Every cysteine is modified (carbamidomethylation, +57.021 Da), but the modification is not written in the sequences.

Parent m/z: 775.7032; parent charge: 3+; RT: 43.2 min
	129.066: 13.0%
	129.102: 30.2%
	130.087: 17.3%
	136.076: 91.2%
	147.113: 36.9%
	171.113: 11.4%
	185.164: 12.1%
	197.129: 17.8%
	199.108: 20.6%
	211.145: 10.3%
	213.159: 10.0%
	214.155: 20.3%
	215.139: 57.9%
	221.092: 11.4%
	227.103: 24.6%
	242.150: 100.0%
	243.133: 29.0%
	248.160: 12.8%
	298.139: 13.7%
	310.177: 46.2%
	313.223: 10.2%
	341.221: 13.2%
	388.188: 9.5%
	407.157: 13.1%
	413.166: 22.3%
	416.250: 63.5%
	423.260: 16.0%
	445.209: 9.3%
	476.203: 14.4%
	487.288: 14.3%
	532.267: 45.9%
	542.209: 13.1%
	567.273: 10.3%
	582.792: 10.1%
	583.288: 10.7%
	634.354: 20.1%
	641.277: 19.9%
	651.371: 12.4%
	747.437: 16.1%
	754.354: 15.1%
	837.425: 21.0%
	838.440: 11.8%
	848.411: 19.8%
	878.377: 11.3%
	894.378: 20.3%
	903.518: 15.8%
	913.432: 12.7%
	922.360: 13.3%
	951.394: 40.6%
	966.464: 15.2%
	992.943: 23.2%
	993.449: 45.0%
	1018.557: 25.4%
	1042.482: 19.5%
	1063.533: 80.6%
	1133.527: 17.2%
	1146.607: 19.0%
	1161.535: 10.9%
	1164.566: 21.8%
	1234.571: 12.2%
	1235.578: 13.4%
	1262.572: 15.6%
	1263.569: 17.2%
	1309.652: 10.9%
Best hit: AGIVCEGANGPITPEADEVLYK with a sodium ion in place of a proton (+21.982 Da) (unlocalised) 90%
Precursor neutral mass: 2324.088 Da
Peak labels: 147.113 = y1, 310.177 = y2, 423.260 = y3, 651.371 = y5, 837.425 = y7, 966.464 = y8, 1063.533 = y9, 532.267 = y9^2, 1164.566 = y10, 582.792 = y10^2, 992.943 = y18^2, 1042.482 = y19^2, 129.066 = b2, 242.150 = b3, 341.221 = b4, 894.378 = b9, 951.394 = b10, 1161.535 = b12, 1262.572 = b13, 129.102 = y1-18, 130.087 = y1-17, 634.354 = y5-17, 214.155 = a3, 313.223 = a4, 171.113 = internal GI, 185.164 = internal IV-28, 197.129 = internal IT-18, 199.108 = internal TP, 211.145 = internal PI, 213.159 = internal IV, 215.139 = internal IT, 227.103 = internal PE, 298.139 = internal PEA, 413.166 = internal PEAD, 542.209 = internal PEADE, 641.277 = internal PEADEV, 136.076 = imm(Y), 583.288 = y10^2 13C, 993.449 = y18^2 13C, 1263.569 = b13 13C

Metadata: Enzyme: trypsin. MS instrument: Q Exactive HF | fragmentation: HCD.